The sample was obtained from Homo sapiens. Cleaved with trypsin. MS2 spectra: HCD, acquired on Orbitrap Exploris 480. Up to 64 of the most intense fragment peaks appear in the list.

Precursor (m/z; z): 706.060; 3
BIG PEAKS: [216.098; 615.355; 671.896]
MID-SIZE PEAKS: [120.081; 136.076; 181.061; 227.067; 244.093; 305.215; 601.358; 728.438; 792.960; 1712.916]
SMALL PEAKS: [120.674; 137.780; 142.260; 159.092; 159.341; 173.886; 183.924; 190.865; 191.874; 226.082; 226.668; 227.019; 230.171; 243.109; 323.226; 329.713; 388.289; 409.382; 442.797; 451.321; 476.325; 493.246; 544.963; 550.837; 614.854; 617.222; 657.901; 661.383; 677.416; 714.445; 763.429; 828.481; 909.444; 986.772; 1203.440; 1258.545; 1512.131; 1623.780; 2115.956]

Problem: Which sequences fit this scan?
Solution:
1. [TMTpro]-K[TMTpro]FESEILEAISQN (prob. 99%)

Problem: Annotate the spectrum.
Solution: 120.081: Imm-F | 216.098: int(SQ) | 243.109: y2-H2O | 244.093: y2-NH3 | 305.215: cleaved tag | 442.797: b2 2+ | 550.837: b4 2+ | 615.355: b5 2+ | 671.896: b6 2+ | 728.438: b7 2+ | 792.960: b8 2+ | 828.481: b9 2+